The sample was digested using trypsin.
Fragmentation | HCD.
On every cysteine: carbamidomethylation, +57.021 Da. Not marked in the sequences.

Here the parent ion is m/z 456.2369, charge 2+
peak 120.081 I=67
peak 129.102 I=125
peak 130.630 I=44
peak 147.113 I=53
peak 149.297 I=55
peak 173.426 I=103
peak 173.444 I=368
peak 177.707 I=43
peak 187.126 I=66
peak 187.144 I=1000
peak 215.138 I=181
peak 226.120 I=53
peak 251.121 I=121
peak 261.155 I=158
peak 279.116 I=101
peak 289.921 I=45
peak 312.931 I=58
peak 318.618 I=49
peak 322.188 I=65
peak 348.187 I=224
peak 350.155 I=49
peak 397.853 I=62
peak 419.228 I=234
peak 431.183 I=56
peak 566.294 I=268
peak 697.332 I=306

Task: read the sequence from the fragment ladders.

Precursor neutral mass is 910.459 Da (m/z 456.2369, charge state 2+).

We read the y series from the C-terminus, starting from water plus a proton (19.018):
y1 147.113: +128.095 = K
y2 261.155: +114.042 = N
y3 348.187: +87.032 = S
y4 419.228: +71.041 = A
y5 566.294: +147.066 = F
y6 697.332: +131.038 = M
From the last y ion to the intact peptide (MH+): 214.13 = a gap consistent with L/I + T

Result: (214.13 Da)MFASNK, incomplete where a mass is shown.

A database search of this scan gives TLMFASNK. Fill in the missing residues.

TL weighs 214.132, for the gap of 214.13.
Whole peptide: calculated 910.458 Da, measured 910.459.

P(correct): 99%
Labelled peaks:
120.08  immonium F
129.10  y1-H2O+
147.11  y1+
187.14  a2+
215.14  b2+
251.12  MF-CO internal
261.16  y2+
279.12  MF internal
348.19  y3+
350.16  MFA internal
419.23  y4+
566.29  y5+
697.33  y6+